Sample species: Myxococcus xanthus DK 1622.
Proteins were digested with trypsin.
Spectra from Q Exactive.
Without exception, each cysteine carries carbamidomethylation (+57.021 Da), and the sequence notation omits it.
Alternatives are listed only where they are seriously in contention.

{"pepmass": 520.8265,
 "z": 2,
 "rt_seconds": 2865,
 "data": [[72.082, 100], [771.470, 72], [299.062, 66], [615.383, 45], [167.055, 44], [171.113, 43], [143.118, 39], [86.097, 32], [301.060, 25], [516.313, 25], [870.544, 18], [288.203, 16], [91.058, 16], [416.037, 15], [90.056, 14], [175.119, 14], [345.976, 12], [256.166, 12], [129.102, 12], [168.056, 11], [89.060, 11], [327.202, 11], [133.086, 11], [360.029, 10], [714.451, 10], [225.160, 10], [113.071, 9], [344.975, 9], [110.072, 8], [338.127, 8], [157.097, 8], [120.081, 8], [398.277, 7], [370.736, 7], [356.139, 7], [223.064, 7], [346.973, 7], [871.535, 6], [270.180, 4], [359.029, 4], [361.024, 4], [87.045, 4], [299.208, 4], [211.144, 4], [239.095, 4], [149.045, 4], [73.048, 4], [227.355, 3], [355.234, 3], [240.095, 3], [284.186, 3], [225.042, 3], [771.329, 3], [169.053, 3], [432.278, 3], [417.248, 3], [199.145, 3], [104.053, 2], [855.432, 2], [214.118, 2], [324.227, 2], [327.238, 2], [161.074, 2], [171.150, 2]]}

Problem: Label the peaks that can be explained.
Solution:
175.12  y1 +R
288.20  y2 +L
417.25  y3 +E
516.31  y4 +V
615.38  y5 +V
714.45  y6 +V
771.47  y7 +G
870.54  y8 +V
171.11  b2 +GL
270.18  b3 +V
327.20  b4 +G
143.12  a2
299.21  a4
129.10  int. VG-28
157.10  int. VG
171.15  int. VV-28
199.15  int. VV
256.17  int. VGV
355.23  int. VGVV
72.08  immonium V
86.10  immonium L/I

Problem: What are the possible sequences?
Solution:
* GLVGVVVELR: firm

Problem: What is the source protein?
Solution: Ig-like domain-containing protein (MXAN_4439, Q1D413), residues 902 to 911.

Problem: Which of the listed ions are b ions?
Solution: b2, b3 and b4.

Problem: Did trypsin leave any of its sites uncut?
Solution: No missed sites.